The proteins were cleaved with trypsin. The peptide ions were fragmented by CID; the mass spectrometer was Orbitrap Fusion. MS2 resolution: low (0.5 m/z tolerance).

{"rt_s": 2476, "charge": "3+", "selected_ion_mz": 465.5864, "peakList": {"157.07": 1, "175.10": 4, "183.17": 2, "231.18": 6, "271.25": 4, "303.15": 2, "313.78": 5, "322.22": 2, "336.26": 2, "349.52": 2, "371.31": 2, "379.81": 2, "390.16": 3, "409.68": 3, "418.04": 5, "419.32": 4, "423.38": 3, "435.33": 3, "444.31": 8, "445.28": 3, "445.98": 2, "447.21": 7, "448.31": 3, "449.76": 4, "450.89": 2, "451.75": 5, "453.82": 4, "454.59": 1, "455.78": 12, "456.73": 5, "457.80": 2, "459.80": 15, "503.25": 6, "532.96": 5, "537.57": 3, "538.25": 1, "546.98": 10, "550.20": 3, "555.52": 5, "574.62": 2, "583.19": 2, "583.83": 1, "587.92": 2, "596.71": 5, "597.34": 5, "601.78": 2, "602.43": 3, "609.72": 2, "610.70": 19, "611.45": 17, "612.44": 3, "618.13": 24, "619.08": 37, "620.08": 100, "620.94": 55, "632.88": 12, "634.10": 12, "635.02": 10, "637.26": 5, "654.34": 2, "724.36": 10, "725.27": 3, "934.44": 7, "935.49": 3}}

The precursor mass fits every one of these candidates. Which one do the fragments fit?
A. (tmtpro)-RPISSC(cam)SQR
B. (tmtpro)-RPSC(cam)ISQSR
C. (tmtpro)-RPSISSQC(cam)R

It's A: (tmtpro)-RPISSC(cam)SQR.

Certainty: very high
Peak assignments:
m/z 610.70: b8++
m/z 459.80: p-H2O+++
m/z 724.36: y6
m/z 546.98: b7++
m/z 934.44: y8
m/z 503.25: b6++
m/z 637.26: y5
m/z 419.32: y7++
m/z 175.10: y1
m/z 725.27: y6 iso1
m/z 935.49: y8 iso1
m/z 390.16: y3
m/z 550.20: y4
m/z 423.38: b5++
m/z 379.81: b4++